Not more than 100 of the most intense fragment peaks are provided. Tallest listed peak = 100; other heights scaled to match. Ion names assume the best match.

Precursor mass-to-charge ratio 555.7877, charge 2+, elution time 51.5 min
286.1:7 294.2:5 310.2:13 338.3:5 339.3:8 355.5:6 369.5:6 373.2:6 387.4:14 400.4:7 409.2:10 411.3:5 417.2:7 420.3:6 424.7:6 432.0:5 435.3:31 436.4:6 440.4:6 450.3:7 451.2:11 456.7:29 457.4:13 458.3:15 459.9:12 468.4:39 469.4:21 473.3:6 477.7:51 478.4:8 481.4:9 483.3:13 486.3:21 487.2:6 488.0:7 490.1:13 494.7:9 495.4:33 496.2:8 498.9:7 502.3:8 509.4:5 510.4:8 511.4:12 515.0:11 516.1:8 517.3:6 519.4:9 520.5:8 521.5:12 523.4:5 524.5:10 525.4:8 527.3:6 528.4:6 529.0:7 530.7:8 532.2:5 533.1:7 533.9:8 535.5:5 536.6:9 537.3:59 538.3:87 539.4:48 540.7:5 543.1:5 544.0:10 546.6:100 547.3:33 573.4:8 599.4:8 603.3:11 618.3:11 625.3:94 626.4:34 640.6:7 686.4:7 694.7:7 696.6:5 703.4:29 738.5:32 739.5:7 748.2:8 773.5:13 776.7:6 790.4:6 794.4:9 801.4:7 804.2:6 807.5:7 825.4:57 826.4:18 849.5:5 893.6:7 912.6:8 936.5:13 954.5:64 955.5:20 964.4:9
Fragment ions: y2+ at 310.2, y4+ at 538.3, y5+ at 625.3, y6+ at 738.5, y7+ at 825.4, y8+ at 954.5, y8++ at 477.7, b3+ at 286.1, b4+ at 373.2, b5+ at 486.3, b6+ at 573.4, b8+ at 801.4, b9+ at 964.4, y7-H2O+ at 807.5, a5+ at 458.3, a8+ at 773.5, y8-H2O+ or a9+ at 936.5, p-H2O++ at 546.6, b5+ 13C at 487.2, y5+ 13C at 626.4, y6+ 13C at 739.5, y7+ 13C at 826.4, y8+ 13C at 955.5
Best hit: GVESISDLYK (very high, 99%)
Calculated monoisotopic mass: 1109.5605 Da | Precursor mass error: +0.4 ppm | Share of listed intensity explained: 45% | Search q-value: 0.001 | Precursor neutral mass: 1109.561 Da | Stretches of unproven order: G1-V2, D7-L8

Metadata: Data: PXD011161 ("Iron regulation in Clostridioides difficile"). Sample species: Clostridioides difficile 050-P50-2011. Conditions of this sample: material: cells (cytoplasmic proteome); genotype: wild type; treatment: high iron; dose: 15 µM iron; time: exponential growth phase; medium: Clostridium difficile minimal medium (CDMM). Digestion was done with trypsin. Data were collected with CID fragmentation on LTQ Orbitrap Elite. Low-resolution MS/MS; allow 0.5 m/z on fragment masses.